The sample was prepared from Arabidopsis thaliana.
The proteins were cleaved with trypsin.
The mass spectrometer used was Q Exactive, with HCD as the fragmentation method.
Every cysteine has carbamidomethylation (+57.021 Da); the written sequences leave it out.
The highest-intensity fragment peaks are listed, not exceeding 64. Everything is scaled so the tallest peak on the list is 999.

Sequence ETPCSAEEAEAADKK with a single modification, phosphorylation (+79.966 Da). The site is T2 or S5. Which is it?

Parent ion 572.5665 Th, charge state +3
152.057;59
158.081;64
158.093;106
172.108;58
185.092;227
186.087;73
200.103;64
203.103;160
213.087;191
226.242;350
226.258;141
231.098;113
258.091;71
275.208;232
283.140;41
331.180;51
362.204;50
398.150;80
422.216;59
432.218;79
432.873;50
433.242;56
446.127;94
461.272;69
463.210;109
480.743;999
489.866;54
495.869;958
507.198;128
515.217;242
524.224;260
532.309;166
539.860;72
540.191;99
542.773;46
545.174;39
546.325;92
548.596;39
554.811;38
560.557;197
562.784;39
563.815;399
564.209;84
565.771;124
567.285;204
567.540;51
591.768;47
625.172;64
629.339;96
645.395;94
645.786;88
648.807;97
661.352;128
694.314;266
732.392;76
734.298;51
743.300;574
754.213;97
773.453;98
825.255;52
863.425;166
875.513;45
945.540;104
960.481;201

Ion(s) b2 at 231.098 and y13 2+ at 743.300: match for S5, no match for T2. The site is S5, and the peptide is written ETPCS[Phospho]AEEAEAADKK.

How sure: confident
Peak assignments:
ion	m/z
y2	275.208
y4	461.272
y5	532.309
y6	661.352
y6 2+	331.180
y7	732.392
y13 2+	743.300
y13 3+	495.869
b2	231.098
y8-H2O 2+	422.216
y11-H3PO4 2+	565.771
y12-H3PO4 2+	645.786
y13-H3PO4 2+	694.314
y13-H2O 2+	734.298
b2-H2O	213.087
a2	203.103
internal PCS[Phospho]AE	625.172
internal PCS[Phospho]AEE	754.213
Looks chimeric with: NAPPEFQNTK/2 at m/z 573.28, with b2 186.087, b3 283.140, y3 362.204, y7 863.425, y8 960.481